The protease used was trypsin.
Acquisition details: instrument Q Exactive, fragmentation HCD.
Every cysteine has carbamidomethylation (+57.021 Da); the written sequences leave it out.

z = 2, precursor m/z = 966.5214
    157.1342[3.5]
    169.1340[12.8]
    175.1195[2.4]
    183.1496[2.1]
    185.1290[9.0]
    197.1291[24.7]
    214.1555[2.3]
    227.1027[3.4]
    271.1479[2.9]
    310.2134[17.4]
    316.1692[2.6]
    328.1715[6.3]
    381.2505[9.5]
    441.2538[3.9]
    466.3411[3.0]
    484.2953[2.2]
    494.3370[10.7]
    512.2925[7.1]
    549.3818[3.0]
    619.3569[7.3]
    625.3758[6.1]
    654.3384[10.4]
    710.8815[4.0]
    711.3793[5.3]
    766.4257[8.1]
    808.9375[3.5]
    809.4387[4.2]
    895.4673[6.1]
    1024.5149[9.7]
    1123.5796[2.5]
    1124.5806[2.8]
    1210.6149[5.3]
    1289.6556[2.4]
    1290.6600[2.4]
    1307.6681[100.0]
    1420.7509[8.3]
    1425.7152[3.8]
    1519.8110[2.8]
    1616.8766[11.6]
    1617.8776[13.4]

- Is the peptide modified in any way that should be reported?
  None.

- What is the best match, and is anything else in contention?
  ALMPVLPSVEEFPYAIR - 99%

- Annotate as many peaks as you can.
  a2 = 157.1342; int PV-CO = 169.1340; y1 = 175.1195; b2 = 185.1290; int PV = 197.1291; int PVL = 310.2134; b3 = 316.1692; int MPV = 328.1715; int LMPV = 441.2538; a5 = 484.2953; b5 = 512.2925; y5 = 619.3569; b6 = 625.3758; y11²⁺ = 654.3384; y12²⁺ = 710.8815; y12²⁺ 13C = 711.3793; y6 = 766.4257; y14²⁺ = 808.9375; y14²⁺ 13C = 809.4387; y7 = 895.4673; y8 = 1024.5149; y9 = 1123.5796; y9 13C = 1124.5806; y10 = 1210.6149; y11-H2O = 1289.6556; y11-H2O 13C = 1290.6600; y11 = 1307.6681; y12 = 1420.7509; y13 = 1519.8110; y14 = 1616.8766; y14 13C = 1617.8776

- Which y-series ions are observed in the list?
  y1, y5, y6, y7, y8, y9, y10, y11, y12, y13 and y14.